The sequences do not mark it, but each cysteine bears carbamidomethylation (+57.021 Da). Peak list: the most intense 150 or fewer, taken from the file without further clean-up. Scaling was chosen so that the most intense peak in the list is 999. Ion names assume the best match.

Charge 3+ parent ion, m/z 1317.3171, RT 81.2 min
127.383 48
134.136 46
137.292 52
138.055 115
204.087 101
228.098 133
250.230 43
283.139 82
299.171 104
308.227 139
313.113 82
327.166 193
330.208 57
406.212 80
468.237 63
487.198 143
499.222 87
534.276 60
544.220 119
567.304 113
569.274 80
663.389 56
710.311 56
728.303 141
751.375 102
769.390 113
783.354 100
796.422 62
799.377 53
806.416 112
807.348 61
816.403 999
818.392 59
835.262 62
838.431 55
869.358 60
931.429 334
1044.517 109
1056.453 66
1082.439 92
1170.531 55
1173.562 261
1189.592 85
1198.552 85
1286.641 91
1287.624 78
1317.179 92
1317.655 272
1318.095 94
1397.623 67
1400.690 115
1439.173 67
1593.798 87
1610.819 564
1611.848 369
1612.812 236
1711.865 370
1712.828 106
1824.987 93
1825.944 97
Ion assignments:
- y3 +CVK, 406.21
- y4 +Q, 534.28
- y7 +PNA, 816.40
- y8 +D, 931.43
- y9 +I, 1044.52
- y10 +E, 1173.56
- y11 +L, 1286.64
- y12 +N, 1400.69
- y14 +PL, 1610.82
- y15 +T, 1711.87
- b3 +(+26)-SGG, 228.10
- b4 +V, 327.17
- b5 +C, 487.20
- b6 +G, 544.22
- b8 +PS, 728.30
- b11 +PPC, 1082.44
- b14 +ITT, 1397.62
- y7-NH3, 799.38
- y14-NH3, 1593.80
- b9-H2O, 807.35
- a4, 299.17
- int. PNA, 283.14
- int. PPCIT, 569.27
First choice: (+26)-SGGVCGPSPPCITTVSVNESLLTPLNLEIDPNAQCVK (confidence 0.85)
Modified residues: an acetaldehyde adduct on the N-terminus | Cleavages seen: 17 of 36 | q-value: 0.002 | Measured neutral mass: 3948.929 Da | Residues the ladder does not order: S1-G3, P7-S8, P9-C11, I12-T14, V15-L22, P24-L25, P31-A33, C35-K37

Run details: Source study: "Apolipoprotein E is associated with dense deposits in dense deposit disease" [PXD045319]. This sample is of Homo sapiens origin. FFPE kidney sections; glomeruli laser-microdissected, heat-extracted in Tris/zwittergent, reduced (TCEP), alkylated, trypsin/LysC digested; nanoLC C18 80-min gradient, DDA on Orbitrap Exploris 480 or Q Exactive HF. The sample: material: laser-microdissected glomeruli (FFPE kidney biopsy). Cleavage enzyme: trypsin.